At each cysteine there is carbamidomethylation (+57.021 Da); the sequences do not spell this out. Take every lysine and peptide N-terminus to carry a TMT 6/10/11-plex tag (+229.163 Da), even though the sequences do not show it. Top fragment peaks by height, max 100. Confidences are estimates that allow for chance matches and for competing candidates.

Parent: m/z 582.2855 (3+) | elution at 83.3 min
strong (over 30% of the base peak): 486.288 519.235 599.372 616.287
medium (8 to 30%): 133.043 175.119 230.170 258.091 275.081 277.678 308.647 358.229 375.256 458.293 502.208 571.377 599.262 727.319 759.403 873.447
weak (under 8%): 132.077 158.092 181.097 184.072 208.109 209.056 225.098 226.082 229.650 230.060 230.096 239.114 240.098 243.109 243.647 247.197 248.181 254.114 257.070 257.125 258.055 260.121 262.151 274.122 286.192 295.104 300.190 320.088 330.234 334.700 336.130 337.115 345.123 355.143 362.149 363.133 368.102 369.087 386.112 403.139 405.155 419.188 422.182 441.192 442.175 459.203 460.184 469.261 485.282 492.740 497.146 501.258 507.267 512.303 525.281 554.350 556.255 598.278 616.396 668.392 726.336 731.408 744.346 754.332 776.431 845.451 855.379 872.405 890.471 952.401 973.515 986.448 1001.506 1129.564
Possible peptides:
1) QQICNQQPPCSR, probability 99%
PTMs: only the fixed ones | Source protein: Zinc finger CCCH-type antiviral protein 1 (ZC3HAV1, Q7Z2W4) | Organism: Homo sapiens | Precursor neutral mass: 1743.835 Da | Residues the ladder does not order: none
Fragment assignments: 616.287 (y5), 486.288 (b2), 599.372 (b3), 519.235 (y4), 358.229 (b1), 759.403 (b4), 571.377 (a3), 133.043 (immonium C(cam)), 230.170 (intact tag), 599.262 (y5-NH3), 458.293 (a2), 308.647 (y5^2), 275.081 (CN internal), 175.119 (y1), 873.447 (b5), 258.091 (PC internal), 502.208 (y4-NH3), 727.319 (y6-NH3), 731.408 (a4), 744.346 (y6), 330.234 (a1), 260.121 (y4^2), 1001.506 (b6), 243.109 (NQ internal), 262.151 (y2), 422.182 (y3), 598.278 (y5-H2O), 403.139 (CNQ internal), 230.096 (PC-CO internal), 855.379 (y7-NH3), 726.336 (y6-H2O), 405.155 (y3-NH3), 355.143 (PPC internal), 158.092 (y1-NH3), 469.261 (b2-NH3), 872.405 (y7), 1129.564 (b7), 345.123 (PCS internal), 986.448 (y8), 257.125 (QQ internal), 845.451 (a5), 442.175 (PPCS internal), 973.515 (a6), 274.122 (IC internal)

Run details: The biological material was derived from Homo sapiens. Cryo-pulverized tissue lysed in 8 M urea, reduced, alkylated, LysC/trypsin digested, TMT 10-plex labelled, high-pH reversed-phase fractionated (24 fractions), nanoLC C18 50 cm, 180 min gradient, Q Exactive DDA HCD. Digested with trypsin. Spectra were recorded on Q Exactive using HCD fragmentation.